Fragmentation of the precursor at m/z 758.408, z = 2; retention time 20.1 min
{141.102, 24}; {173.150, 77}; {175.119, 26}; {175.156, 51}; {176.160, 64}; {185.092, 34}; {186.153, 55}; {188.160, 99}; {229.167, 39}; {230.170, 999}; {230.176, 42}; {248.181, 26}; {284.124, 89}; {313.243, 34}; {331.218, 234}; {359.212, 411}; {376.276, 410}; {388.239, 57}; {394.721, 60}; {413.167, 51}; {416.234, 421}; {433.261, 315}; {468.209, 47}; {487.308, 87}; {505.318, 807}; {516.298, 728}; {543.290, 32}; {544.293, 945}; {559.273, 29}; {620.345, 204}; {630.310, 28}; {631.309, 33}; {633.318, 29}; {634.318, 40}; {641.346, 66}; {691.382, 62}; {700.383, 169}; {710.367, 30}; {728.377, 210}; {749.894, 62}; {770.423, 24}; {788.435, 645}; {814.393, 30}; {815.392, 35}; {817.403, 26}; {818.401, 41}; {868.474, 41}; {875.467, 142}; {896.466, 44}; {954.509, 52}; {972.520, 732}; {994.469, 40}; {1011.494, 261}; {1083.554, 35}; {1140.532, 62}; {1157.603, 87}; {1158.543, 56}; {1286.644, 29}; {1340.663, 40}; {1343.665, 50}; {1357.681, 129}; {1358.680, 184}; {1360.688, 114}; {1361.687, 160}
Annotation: 376.276 y1; 505.318 y2; 620.345 y3; 691.382 y4; 788.435 y5; 394.721 y5^2+; 875.467 y6; 972.520 y7; 1157.603 y9; 359.212 b1; 416.234 b2; 544.293 b3; 641.346 b4; 728.377 b5; 896.466 b7; 1011.494 b8; 1140.532 b9; 487.308 y2-H2O; 770.423 y5-H2O; 954.509 y7-H2O; 1083.554 y8-NH3; 710.367 b5-H2O; 994.469 b8-NH3; 331.218 a1; 388.239 a2; 516.298 a3; 700.383 a5; 868.474 a7; 749.894 parent-NH3^2+; 185.092 internal PS; 284.124 internal PAD; 413.167 internal PADE; 468.209 internal PSPAD; 230.170 whole tag
Proposed sequence: [+229.1629]-EGQPSPADEK[+229.1629] - almost certain, 99%
Molecular formula: C59[13C]8H108N14[15N]2O23
Monoisotopic mass: 1514.7982 Da
Share of listed intensity explained: 81%
Protein match: Vacuolar protein sorting-associated protein 4B (VPS4B, O75351)
Residues: 89-98
Protein's organism: Homo sapiens
Residues whose order the peaks leave open: none

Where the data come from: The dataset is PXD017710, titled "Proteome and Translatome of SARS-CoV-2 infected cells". The sample was sourced from Homo sapiens. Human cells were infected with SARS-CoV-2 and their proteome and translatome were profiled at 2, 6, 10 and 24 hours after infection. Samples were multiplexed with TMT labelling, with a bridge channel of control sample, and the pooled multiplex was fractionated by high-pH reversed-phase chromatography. Sample details: run type: fraction series; material: cells; fraction: 1. The protein sample was treated with trypsin for digestion. MS2 spectra: HCD, acquired on Q Exactive HF.